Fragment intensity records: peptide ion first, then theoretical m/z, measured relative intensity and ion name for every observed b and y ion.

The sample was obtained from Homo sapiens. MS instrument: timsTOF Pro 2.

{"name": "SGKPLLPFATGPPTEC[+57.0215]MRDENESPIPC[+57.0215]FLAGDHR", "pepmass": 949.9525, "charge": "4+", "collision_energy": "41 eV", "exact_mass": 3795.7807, "peak_list": [[312.1779, 23, "y2"], [334.6774, 16, "y6^2+"], [408.2116, 43, "y7^2+"], [420.7525, 32, "b8^2+"], [456.2711, 33, "b9^2+"], [483.2926, 14, "b5"], [484.2263, 27, "y4"], [488.2269, 21, "y8^2+"], [535.3057, 17, "b11^2+"], [536.7533, 100, "y9^2+"], [555.2634, 54, "y5"], [583.8320, 30, "b12^2+"], [596.3766, 37, "b6"], [632.3585, 12, "b13^2+"], [641.8217, 22, "y11^2+"], [668.3475, 43, "y6"], [682.8823, 22, "b14^2+"], [685.3377, 28, "y12^2+"], [815.4159, 13, "y7"], [840.4978, 5, "b8"], [871.4017, 38, "y15^2+"], [911.5349, 11, "b9"], [975.4465, 12, "y8"], [1012.5826, 15, "b10"], [1069.6040, 12, "b11"], [1072.4861, 27, "y18^2+"], [1072.4993, 21, "y9"], [1093.0244, 20, "b20^2+"], [1150.0459, 7, "b21^2+"], [1185.5834, 26, "y10"], [1214.5673, 6, "b22^2+"], [1258.0833, 33, "b23^2+"], [1282.6361, 12, "y11"], [1363.1516, 23, "b25^2+"], [1364.5992, 13, "y23^2+"], [1393.1100, 16, "y24^2+"], [1443.6338, 12, "y25^2+"], [1479.1523, 15, "y26^2+"], [1601.2130, 21, "y28^2+"]]}

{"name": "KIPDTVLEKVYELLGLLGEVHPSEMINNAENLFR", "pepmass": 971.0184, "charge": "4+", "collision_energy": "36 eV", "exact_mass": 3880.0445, "peak_list": [[322.1874, 38, "y2"], [549.3143, 13, "y4"], [562.3397, 43, "b10^2+"], [643.8714, 32, "b11^2+"], [654.3821, 13, "b6"], [764.9347, 32, "b13^2+"], [821.4767, 59, "b14^2+"], [863.4370, 34, "y7"], [885.9332, 16, "y15^2+"], [906.5295, 42, "b16^2+"], [950.4545, 28, "y16^2+"], [963.0715, 26, "b17^2+"], [977.4799, 74, "y8"], [978.9653, 72, "y17^2+"], [1024.6038, 29, "b9"], [1035.5073, 100, "y18^2+"], [1092.0493, 28, "y19^2+"], [1120.5601, 70, "y20^2+"], [1177.1021, 63, "y21^2+"], [1298.1654, 36, "y23^2+"], [1429.2313, 37, "y25^2+"], [1534.7318, 17, "y13"]]}

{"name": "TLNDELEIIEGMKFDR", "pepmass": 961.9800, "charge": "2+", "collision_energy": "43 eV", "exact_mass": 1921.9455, "peak_list": [[215.1390, 35, "b2"], [290.1459, 49, "y2"], [329.1819, 33, "b3"], [437.2143, 92, "y3"], [444.2089, 42, "b4"], [565.3093, 39, "y4"], [573.2515, 44, "b5"], [686.3356, 64, "b6"], [696.3497, 24, "y5"], [753.3712, 56, "y6"], [815.3781, 53, "b7"], [882.4138, 100, "y7"], [928.4622, 62, "b8"], [995.4979, 93, "y8"], [1041.5463, 9, "b9"], [1108.5819, 53, "y9"], [1170.5889, 52, "b10"], [1237.6245, 55, "y10"], [1350.7086, 45, "y11"], [1358.6508, 8, "b12"], [1479.7512, 7, "y12"], [1594.7781, 7, "y13"], [1633.8142, 28, "b14"]]}

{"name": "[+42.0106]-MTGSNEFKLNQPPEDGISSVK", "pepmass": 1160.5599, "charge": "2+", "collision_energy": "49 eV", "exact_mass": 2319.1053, "peak_list": [[420.2453, 38, "y4"], [590.3508, 100, "y6"], [662.2450, 46, "b6"], [1028.5259, 49, "y10"], [1050.4924, 15, "b9"], [1164.5354, 85, "b10"]]}

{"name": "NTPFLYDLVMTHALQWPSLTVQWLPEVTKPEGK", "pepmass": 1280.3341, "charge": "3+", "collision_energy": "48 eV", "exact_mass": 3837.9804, "peak_list": [[430.2296, 38, "y4"], [460.2191, 72, "b4"], [558.3246, 43, "y5"], [955.0251, 95, "y17^2+"], [984.5360, 93, "y9"], [1204.1547, 100, "y21^2+"], [1272.6841, 71, "y22^2+"], [1283.6995, 33, "y11"], [1388.7281, 16, "y24^2+"], [1476.7595, 56, "b25^2+"], [1633.8496, 62, "y28^2+"]]}

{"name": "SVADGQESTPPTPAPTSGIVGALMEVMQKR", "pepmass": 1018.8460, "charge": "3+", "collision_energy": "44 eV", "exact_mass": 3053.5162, "peak_list": [[373.1718, 28, "b4"], [558.2518, 41, "b6"], [581.8072, 89, "y10^2+"], [687.2944, 52, "b7"], [759.9102, 69, "y14^2+"], [774.3264, 19, "b8"], [790.4240, 65, "y6"], [943.0053, 57, "y18^2+"], [1090.5819, 59, "y21^2+"], [1170.5273, 44, "b12"], [1184.6218, 20, "y23^2+"], [1341.6831, 100, "y26^2+"], [1374.7596, 78, "y12"]]}

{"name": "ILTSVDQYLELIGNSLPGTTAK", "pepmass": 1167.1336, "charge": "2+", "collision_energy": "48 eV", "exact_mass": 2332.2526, "peak_list": [[319.1976, 33, "y3"], [328.2231, 10, "b3"], [420.2453, 18, "y4"], [477.2668, 5, "y5"], [514.3235, 14, "b5"], [574.3195, 100, "y6"], [629.3505, 10, "b6"], [687.4036, 22, "y7"], [757.4091, 44, "b7"], [774.4356, 13, "y8"], [888.4785, 25, "y9"], [920.4724, 22, "b8"], [945.5000, 50, "y10"], [1033.5564, 24, "b9"], [1058.5841, 29, "y11"], [1162.5990, 17, "b10"], [1171.6681, 23, "y12"], [1275.6831, 25, "b11"], [1300.7107, 11, "y13"], [1388.7672, 11, "b12"], [1413.7948, 24, "y14"], [1576.8582, 5, "y15"], [1646.8635, 16, "b15"]]}

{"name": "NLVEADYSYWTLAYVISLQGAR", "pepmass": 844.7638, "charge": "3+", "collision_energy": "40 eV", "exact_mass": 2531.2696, "peak_list": [[228.1343, 32, "b2"], [303.1775, 14, "y3"], [327.2027, 31, "b3"], [372.7218, 36, "y7^2+"], [431.2361, 51, "y4"], [456.2453, 7, "b4"], [527.2824, 7, "b5"], [544.3202, 29, "y5"], [631.3522, 100, "y6"], [642.3093, 16, "b6"], [744.4363, 75, "y7"], [805.3727, 44, "b7"], [843.5047, 9, "y8"], [892.4047, 52, "b8"], [1006.5680, 66, "y9"], [1055.4680, 27, "b9"], [1077.6051, 35, "y10"], [1190.6892, 21, "y11"], [1291.7368, 31, "y12"], [1342.5950, 7, "b11"]]}

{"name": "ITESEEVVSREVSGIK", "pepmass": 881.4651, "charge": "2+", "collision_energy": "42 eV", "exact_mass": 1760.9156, "peak_list": [[317.2183, 31, "y3"], [404.2504, 100, "y4"], [431.2137, 17, "b4"], [503.3188, 77, "y5"], [560.2562, 16, "b5"], [632.3614, 55, "y6"], [689.2988, 17, "b6"], [788.3672, 16, "b7"], [875.4945, 16, "y8"], [974.5629, 42, "y9"], [1073.6313, 41, "y10"], [1202.6740, 17, "y11"], [1259.6113, 72, "b11"], [1358.6798, 58, "b12"], [1418.7485, 80, "y13"], [1445.7118, 17, "b13"], [1502.7333, 44, "b14"], [1615.8174, 16, "b15"]]}

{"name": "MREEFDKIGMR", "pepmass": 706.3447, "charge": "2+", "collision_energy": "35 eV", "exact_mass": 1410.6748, "peak_list": [[288.1489, 100, "b2"], [546.2341, 37, "b4"], [604.3599, 66, "y5"], [693.3025, 32, "b5"], [719.3868, 15, "y6"], [808.3294, 66, "b6"], [866.4553, 83, "y7"], [1106.5299, 89, "b9"], [1124.5405, 17, "y9"]]}

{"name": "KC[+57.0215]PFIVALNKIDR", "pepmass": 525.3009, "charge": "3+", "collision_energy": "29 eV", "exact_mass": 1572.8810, "peak_list": [[266.1661, 8, "y4^2+"], [289.1329, 42, "b2"], [373.2069, 44, "b6^2+"], [379.7296, 47, "y6^2+"], [386.1856, 36, "b3"], [403.2299, 50, "y3"], [415.2481, 36, "y7^2+"], [464.7823, 67, "y8^2+"], [521.3244, 55, "y9^2+"], [531.3250, 18, "y4"], [533.2541, 48, "b4"], [643.3850, 53, "y11^2+"], [645.3679, 55, "y5"], [646.3381, 45, "b5"], [723.4003, 9, "y12^2+"], [745.4066, 32, "b6"], [758.4519, 50, "y6"], [816.4437, 46, "b7"], [829.4890, 40, "y7"], [928.5574, 100, "y8"], [929.5277, 9, "b8"], [1041.6415, 18, "y9"], [1188.7100, 39, "y10"]]}

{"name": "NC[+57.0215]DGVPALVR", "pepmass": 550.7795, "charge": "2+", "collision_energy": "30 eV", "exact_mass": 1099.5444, "peak_list": [[275.0808, 57, "b2"], [390.1078, 12, "b3"], [447.1293, 17, "b4"], [546.1977, 8, "b5"], [555.3613, 100, "y5"], [654.4297, 16, "y6"], [711.4512, 13, "y7"], [826.4781, 44, "y8"], [986.5088, 26, "y9"]]}